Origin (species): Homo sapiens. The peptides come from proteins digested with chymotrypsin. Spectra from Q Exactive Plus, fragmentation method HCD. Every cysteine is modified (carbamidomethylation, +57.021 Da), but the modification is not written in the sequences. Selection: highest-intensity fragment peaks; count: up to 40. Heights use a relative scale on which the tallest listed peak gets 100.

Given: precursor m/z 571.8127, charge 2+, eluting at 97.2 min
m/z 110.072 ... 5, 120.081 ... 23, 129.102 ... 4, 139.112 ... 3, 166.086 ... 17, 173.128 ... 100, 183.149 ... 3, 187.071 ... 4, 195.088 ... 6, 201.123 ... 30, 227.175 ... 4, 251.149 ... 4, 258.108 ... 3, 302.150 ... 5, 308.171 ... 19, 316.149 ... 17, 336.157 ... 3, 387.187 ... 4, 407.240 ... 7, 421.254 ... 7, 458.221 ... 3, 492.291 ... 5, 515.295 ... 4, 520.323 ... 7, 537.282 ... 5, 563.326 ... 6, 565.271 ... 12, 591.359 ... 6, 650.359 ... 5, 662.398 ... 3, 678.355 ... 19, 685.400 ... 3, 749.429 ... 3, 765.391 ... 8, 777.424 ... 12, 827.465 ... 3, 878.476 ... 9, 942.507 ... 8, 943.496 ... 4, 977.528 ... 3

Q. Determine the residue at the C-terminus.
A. Phenylalanine (F)

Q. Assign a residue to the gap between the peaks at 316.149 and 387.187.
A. They sit 71.038 apart, and that matches alanine (A) (residue mass 71.037).

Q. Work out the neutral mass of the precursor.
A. 1141.611 Da, where the mass equals 2 times (m/z − 1.00728).

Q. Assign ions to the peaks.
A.
- imm(H), 110.072
- imm(F), 120.081
- y1, 166.086
- a2, 173.128
- internal-DA, 187.071
- internal-GH, 195.088
- b2, 201.123
- internal-HL, 251.149
- internal-DAA, 258.108
- internal-LGH, 308.171
- b3, 316.149
- b4, 387.187
- internal-GHLV, 407.240
- internal-LGHL, 421.254
- b5, 458.221
- y4, 515.295
- y6, 685.400
- b8, 765.391
- y8, 827.465
- b9, 878.476
- y9, 942.507
- b10, 977.528

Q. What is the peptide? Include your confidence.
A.
1) SLDAALGHLVF - secure

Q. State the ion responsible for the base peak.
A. m/z 173.128 is due to a2, that is, the first 2 residues (SL), charge 1+, minus CO.